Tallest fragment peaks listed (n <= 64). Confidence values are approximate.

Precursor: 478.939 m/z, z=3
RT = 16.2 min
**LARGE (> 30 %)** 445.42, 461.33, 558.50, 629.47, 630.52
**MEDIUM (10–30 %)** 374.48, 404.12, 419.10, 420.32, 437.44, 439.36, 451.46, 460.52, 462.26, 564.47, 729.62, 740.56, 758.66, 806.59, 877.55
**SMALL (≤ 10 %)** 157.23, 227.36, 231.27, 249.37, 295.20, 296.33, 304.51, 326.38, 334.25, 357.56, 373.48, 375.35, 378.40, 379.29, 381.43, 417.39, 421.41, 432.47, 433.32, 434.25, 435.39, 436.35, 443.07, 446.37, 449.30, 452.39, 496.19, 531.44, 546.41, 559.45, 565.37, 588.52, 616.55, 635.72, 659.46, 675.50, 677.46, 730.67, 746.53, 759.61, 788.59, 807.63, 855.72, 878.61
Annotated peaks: {"y3 +NLK": 374.48, "y4 +A": 445.42, "y5 +L": 558.50, "y6 +A": 629.47, "y7 +E": 758.66, "b3 +PVH": 334.25, "b4 +T": 435.39, "b5 +E": 564.47, "b6 +L": 677.46, "b7 +E": 806.59, "b7²⁺": 404.12, "b8 +A": 877.55, "b8²⁺": 439.36, "b10²⁺ +LA": 531.44, "b11²⁺ +N": 588.52, "y7-H2O": 740.56, "b4-H2O": 417.39, "b5-H2O": 546.41, "b6-H2O": 659.46, "y3 iso1": 375.35, "y4 iso1": 446.37, "y5 iso1": 559.45, "b5 iso1": 565.37, "y6 iso1": 630.52, "y7 iso1": 759.61, "b7 iso1": 807.63, "b8 iso1": 878.61}
Best hit: PVHTELEALANLK
Est. probability: 0.99
Molecular formula: C64H107N17O20
Protein: Exuperantia (692812, Q2F6A0)
Position in protein: 249-261
Organism: Bombyx mori
Precursor neutral mass: 1433.795 Da

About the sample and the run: Organism(s): Bombyx mori. Recorded for this sample: strain: BmN4; material: cell lysate; extract: anti-Ago3 immunoprecipitate. The digesting enzyme was trypsin. Instrument: LTQ Orbitrap Velos (fragmentation by CID). MS2 resolution: low (0.5 m/z tolerance).